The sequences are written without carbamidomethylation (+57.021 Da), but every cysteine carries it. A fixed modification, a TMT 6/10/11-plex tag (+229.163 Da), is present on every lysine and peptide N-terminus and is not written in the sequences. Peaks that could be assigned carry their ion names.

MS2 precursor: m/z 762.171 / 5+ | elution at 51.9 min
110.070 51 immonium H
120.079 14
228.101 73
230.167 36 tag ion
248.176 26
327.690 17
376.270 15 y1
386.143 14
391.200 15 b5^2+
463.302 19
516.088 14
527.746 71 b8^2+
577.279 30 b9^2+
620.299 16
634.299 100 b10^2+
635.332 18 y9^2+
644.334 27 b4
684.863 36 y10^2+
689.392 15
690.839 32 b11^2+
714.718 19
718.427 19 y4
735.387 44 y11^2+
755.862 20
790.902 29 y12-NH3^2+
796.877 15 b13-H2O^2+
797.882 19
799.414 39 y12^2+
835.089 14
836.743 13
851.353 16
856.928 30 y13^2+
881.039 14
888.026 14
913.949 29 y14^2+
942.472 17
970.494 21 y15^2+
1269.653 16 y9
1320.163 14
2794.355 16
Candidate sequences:
1. AVDEHASDVNLETGAELNDQTVGIHEN[Deamidated]GREK: 90%
Modified residues: deamidation on N27
Formula: C153[13C]8H258N44[15N]2O60
Monoisotopic mass: 3805.8760 Da
Share of listed intensity explained: 64%
Bonds covered: 15 of 30
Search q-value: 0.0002
Protein: STE20-like serine/threonine-protein kinase (Slk, O54988)
Position in protein: 393-423
Protein's organism: Mus musculus
Residues the ladder does not order: A1-E4, A6-D8, E12-E16, G23-N27, G28-E30

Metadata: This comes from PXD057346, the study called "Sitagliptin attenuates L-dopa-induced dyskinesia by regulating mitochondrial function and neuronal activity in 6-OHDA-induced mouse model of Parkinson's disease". The sample derives from Mus musculus. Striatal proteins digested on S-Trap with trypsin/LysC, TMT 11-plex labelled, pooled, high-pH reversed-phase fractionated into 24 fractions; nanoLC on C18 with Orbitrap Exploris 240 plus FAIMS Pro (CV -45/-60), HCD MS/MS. Proteolysis was carried out with trypsin. Acquired on Orbitrap Exploris 240 with HCD.